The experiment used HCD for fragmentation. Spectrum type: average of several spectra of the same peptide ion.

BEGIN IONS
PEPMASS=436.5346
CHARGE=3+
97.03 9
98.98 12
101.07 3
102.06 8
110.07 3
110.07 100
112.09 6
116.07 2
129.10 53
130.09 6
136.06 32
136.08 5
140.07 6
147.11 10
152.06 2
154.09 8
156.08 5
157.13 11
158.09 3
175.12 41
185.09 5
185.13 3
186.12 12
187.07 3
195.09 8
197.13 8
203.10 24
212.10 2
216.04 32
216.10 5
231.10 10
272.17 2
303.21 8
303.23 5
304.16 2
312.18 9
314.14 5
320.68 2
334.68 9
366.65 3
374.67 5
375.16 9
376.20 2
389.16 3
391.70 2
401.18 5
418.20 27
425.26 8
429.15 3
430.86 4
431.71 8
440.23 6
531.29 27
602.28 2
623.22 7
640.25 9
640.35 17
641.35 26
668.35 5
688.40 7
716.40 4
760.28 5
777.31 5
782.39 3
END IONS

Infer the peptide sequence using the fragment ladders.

At charge 3+, a precursor m/z of 436.5346 gives a neutral mass of 1306.582 Da.

y series, read from the C-terminus, beginning at water plus a proton (19.018):
y1 175.12: +156.10 = R
y2 304.16: +129.04 = E
y3 418.20: +114.04 = N
y4 531.29: +113.09 = L/I
y5 668.35: +137.06 = H
y6 782.39: +114.04 = N
Delta mass, final y ion to intact peptide (MH+): 525.20 = residues not identified by this step

b ladder, read from the N-terminal end, beginning with a proton (1.007):
b 429.15: +428.14 = residues not identified by this step
b 640.25: +211.10 = tentatively N + P, order unknown
b 777.31: +137.06 = H

From b 429.15, y 782.39 and the neutral mass: 97.06 = P

The steps fix {428.14}PNHLNER, where a mass stands for residues that they leave open. Leu and Ile weigh the same, so both are written L.

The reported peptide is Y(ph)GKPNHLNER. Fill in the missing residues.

- Y(ph)GK: calculated 428.146, observed 428.14
Calculated mass 1306.582 Da; observed 1306.582 Da.

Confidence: secure
Identified fragments:
175.12 → y1
304.16 → y2
418.20 → y3
531.29 → y4
668.35 → y5
334.68 → y5(2+)
782.39 → y6
391.70 → y6(2+)
440.23 → y7(2+)
429.15 → b3
640.25 → b5
777.31 → b6
389.16 → b6(2+)
158.09 → y1-NH3
401.18 → y3-NH3
431.71 → y7-NH3(2+)
623.22 → b5-NH3
760.28 → b6-NH3
216.04 → a1
430.86 → precursor-NH3(3+)
186.12 → internal GK
212.10 → internal PN
102.06 → immonium E
110.07 → immonium H
112.09 → immonium R-NH3
136.08 → immonium Y